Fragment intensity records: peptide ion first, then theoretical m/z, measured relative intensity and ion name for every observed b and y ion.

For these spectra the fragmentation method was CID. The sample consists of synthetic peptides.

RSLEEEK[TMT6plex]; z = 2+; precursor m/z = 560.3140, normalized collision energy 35
244.140 13 b2
308.158 4 b5++
357.224 4 b3
372.680 1 b6++
376.276 100 y1
382.205 1 y4++
438.747 4 y5++
482.263 12 y6++
486.267 59 b4
505.318 74 y2
615.310 59 b5
634.361 74 y3
744.352 42 b6
763.404 28 y4
876.488 30 y5
963.520 93 y6

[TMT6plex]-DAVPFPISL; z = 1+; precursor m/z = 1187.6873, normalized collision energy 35
345.197 5 b1
416.234 18 b2
429.271 12 y4
515.303 52 b3
612.355 6 b4
673.392 25 y6
759.424 48 b5
772.460 5 y7
843.497 4 y8
856.477 17 b6
969.561 49 b7
1056.593 100 b8

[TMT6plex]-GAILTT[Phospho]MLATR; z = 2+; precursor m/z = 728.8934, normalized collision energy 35
276.167 6 y2
287.192 6 b1
347.204 21 y3
358.229 20 b2
386.675 2 y6++
460.288 20 y4
471.313 30 b3
493.741 1 y8++
550.283 1 y9++
584.397 26 b4
585.801 10 y10++
591.328 100 y5
685.445 50 b5
772.342 4 y6
866.459 3 b6
873.390 6 y7
986.474 12 y8
997.499 7 b7
1099.558 7 y9
1110.583 23 b8
1170.595 2 y10
1181.620 8 b9
1282.668 4 b10

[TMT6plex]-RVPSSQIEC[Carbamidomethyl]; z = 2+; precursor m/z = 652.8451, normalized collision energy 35
308.091 2 y2
378.732 1 b5++
386.271 8 b1
421.175 2 y3
442.761 21 b6++
485.340 20 b2
499.303 18 b7++
563.825 100 b8++
669.424 1 b4
756.457 2 b5
820.351 7 y7
884.515 12 b6
919.419 3 y8
997.599 12 b7
1126.642 12 b8

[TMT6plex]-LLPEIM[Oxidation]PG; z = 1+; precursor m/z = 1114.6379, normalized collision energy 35
343.254 13 b1
433.212 2 y4
456.338 64 b2
553.391 2 b3
659.307 44 y6
682.434 62 b4
772.391 29 y7
795.518 70 b5
942.553 100 b6
1039.606 2 b7

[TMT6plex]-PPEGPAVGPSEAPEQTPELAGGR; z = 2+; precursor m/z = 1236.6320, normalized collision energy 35
360.199 2 y4
473.283 14 y5
553.318 54 b3
602.326 1 y6
610.340 22 b4
699.378 32 y7
707.393 6 b5
778.430 49 b6
800.426 13 y8
877.498 77 b7
928.485 29 y9
934.520 33 b8
1031.572 2 b9
1057.527 8 y10
1118.604 11 b10
1154.580 69 y11
1225.617 18 y12
1247.647 44 b11
1318.684 61 b12
1354.660 8 y13
1415.737 2 b13
1441.692 7 y14
1538.745 33 y15
1544.779 26 b14
1595.766 100 y16
1672.838 14 b15
1694.834 20 y17
1765.871 5 y18
1773.886 18 b16
1862.924 22 y19
1919.946 51 y20
1999.981 7 b18

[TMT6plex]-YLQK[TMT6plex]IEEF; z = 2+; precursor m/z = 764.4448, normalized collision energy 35
393.234 13 b1
496.321 26 b4++
506.318 8 b2
552.863 27 b5++
617.384 76 b6++
634.376 9 b3
681.905 100 b7++
894.513 10 y5
991.634 2 b4
1022.572 10 y6
1104.718 2 b5
1135.656 16 y7

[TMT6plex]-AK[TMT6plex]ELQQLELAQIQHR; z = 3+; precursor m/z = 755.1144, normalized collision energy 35
301.207 2 b1
312.178 7 y2
329.736 3 b2++
376.712 7 y6++
394.258 26 b3++
433.254 3 y7++
440.236 13 y3
450.800 18 b4++
497.775 1 y8++
514.829 41 b5++
553.320 18 y4
554.317 4 y9++
578.858 77 b6++
618.346 2 y10++
635.400 49 b7++
658.465 3 b2
681.379 28 y5
682.376 9 y11++
699.922 100 b8++
738.918 5 y12++
787.508 6 b3
791.982 22 b10++
856.011 46 b11++
865.500 33 y7
900.592 6 b4
912.553 20 b12++
976.583 27 b13++
982.068 7 y14++
994.543 37 y8
1028.651 10 b5
1045.112 20 b14++
1107.627 16 y9
1156.709 3 b6
1235.686 7 y10
1269.793 2 b7
1363.744 4 y11
1398.836 3 b8
1476.828 3 y12
1511.920 1 b9
1582.957 1 b10

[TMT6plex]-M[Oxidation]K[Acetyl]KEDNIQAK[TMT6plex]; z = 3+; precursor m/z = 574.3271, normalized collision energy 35
188.642 1 y1++
274.159 2 b2++
288.189 4 y3++
338.207 8 b3++
344.731 5 y4++
376.276 77 y1
377.206 13 b1
401.753 4 y5++
402.728 11 b4++
447.313 100 y2
459.266 6 y6++
460.241 36 b5++
517.263 52 b6++
523.788 7 y7++
547.311 28 b2
587.835 3 y8++
637.834 53 b8++
673.353 25 b9++
675.406 7 b3
688.456 21 y4
802.498 12 y5
804.449 5 b4
917.525 3 y6
919.476 6 b5
1033.519 3 b6
1046.568 2 y7
1146.603 2 b7